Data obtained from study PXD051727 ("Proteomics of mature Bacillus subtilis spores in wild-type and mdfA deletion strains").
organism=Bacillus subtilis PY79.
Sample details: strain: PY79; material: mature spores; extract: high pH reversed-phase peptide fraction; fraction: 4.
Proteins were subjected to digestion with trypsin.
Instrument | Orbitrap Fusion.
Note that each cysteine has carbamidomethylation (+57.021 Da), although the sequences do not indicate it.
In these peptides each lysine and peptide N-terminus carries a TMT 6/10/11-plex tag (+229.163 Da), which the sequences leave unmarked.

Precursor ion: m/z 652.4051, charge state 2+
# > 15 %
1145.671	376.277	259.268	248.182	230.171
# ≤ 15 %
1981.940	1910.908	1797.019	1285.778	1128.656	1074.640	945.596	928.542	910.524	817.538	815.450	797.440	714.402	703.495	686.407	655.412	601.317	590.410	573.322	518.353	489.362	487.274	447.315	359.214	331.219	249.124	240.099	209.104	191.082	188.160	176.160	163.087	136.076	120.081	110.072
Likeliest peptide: EQNITIK
How sure: 99%
PTMs: only the fixed ones
Formula: C52[13C]8H104N12[15N]2O17
Theoretical neutral mass: 1302.7913 Da
Mass error: +3.3 ppm
Share of listed intensity explained: 32%
Bond coverage: 6 of 6
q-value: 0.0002
Source protein: Chaperone protein DnaK (dnaK, P17820)
Taxon: Bacillus subtilis
Measured neutral mass: 1302.796 Da
Order not fixed by the main ion series: none
Assigned peaks: 376.277 y1 | 489.362 y2 | 590.410 y3 | 703.495 y4 | 817.538 y5 | 945.596 y6 | 359.214 b1 | 487.274 b2 | 601.317 b3 | 714.402 b4 | 815.450 b5 | 928.542 b6 | 797.440 b5-18 | 910.524 b6-18 | 331.219 a1 | 573.322 a3 | 686.407 a4 | 230.171 tag ion